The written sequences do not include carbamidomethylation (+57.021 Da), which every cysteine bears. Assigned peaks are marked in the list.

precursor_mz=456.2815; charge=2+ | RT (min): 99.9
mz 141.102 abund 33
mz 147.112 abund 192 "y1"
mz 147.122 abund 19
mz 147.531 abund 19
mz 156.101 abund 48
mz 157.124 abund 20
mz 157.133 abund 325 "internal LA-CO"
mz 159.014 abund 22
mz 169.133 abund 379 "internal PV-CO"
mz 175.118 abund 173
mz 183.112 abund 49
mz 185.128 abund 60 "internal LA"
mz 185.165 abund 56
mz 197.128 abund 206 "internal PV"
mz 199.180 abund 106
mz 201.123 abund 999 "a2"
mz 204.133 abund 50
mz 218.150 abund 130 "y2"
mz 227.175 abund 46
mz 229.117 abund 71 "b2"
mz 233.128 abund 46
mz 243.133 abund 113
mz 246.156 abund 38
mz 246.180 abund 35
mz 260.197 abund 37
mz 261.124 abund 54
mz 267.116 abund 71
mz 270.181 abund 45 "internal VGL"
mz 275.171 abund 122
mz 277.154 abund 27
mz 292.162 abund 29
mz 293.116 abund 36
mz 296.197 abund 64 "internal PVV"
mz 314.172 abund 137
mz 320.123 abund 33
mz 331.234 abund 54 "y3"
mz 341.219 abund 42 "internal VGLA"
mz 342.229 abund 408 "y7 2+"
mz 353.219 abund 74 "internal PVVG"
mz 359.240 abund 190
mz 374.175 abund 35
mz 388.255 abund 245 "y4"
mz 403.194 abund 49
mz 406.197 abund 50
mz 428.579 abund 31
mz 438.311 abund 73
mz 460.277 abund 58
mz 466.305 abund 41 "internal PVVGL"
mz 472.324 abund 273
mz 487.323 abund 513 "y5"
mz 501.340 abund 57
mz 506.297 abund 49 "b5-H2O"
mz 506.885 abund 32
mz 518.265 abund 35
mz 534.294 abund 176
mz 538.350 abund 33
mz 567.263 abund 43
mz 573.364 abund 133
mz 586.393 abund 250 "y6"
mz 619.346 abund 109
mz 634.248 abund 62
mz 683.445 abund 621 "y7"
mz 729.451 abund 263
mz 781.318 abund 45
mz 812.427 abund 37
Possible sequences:
#1 DIPVVGLAK (confident, 99%)
Mods: none; Elemental formula: C42H74N10O12; Monoisotopic mass: 910.5488 Da; Precursor mass error: -0.4 ppm; Bonds covered: 7 of 8; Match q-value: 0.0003; Stretches of unproven order: D1-I2

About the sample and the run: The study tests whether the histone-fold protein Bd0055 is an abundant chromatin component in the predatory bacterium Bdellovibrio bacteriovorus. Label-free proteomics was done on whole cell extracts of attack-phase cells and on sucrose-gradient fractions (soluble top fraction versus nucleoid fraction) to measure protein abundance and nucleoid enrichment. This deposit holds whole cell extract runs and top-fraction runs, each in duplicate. Sample conditions: organism: Bdellovibrio bacteriovorus; material: cells; extract: whole cell extract; method: Q Exactive, HCD, 120 min gradient. Proteins were proteolysed with trypsin. Precursors were fragmented using HCD.